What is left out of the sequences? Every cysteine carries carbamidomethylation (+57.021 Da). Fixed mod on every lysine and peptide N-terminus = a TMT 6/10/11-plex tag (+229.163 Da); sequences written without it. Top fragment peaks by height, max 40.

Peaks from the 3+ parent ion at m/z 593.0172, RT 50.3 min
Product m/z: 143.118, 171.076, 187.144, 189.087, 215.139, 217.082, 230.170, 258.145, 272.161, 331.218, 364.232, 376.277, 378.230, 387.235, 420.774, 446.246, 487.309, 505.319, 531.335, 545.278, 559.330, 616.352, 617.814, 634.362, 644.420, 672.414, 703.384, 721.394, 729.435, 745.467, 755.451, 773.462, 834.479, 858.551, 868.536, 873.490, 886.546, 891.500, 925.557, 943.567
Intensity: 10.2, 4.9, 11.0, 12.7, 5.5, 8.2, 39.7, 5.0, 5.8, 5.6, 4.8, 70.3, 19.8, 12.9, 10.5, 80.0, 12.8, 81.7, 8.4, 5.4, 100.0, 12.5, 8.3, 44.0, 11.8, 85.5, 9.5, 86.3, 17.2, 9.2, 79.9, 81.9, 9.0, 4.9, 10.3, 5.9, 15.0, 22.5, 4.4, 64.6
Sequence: TDLLTLGLSEEK (confidence 0.99)
Modifications: only the fixed ones
Calculated mass: 1776.0286 Da
Error: +0.6 ppm
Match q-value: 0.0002
Protein match: COMM domain containing 7 (Commd7, A0ABK0LV51)
Position in protein: 161-172
Annotated peaks: 187.144: LT-CO internal, 189.087: SE-CO internal, 215.139: LT internal, 217.082: SE internal, 230.170: tag ion, 258.145: GLS internal, 272.161: TLG internal, 331.218: b1, 376.277: y1, 446.246: b2, 487.309: y2-H2O, 505.319: y2, 531.335: a3, 559.330: b3, 616.352: y3-H2O, 634.362: y3, 644.420: a4, 672.414: b4, 703.384: y4-H2O, 721.394: y4, 745.467: a5, 755.451: b5-H2O, 773.462: b5, 834.479: y5, 858.551: a6, 868.536: b6-H2O, 873.490: y6-H2O, 886.546: b6, 891.500: y6, 925.557: b7-H2O, 943.567: b7

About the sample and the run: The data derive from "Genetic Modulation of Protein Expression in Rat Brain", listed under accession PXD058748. Species: Rattus norvegicus. Sample details: material: whole brain. The peptides result from digestion with trypsin. The fragmentation method was HCD, and the measurements were made on Orbitrap Fusion.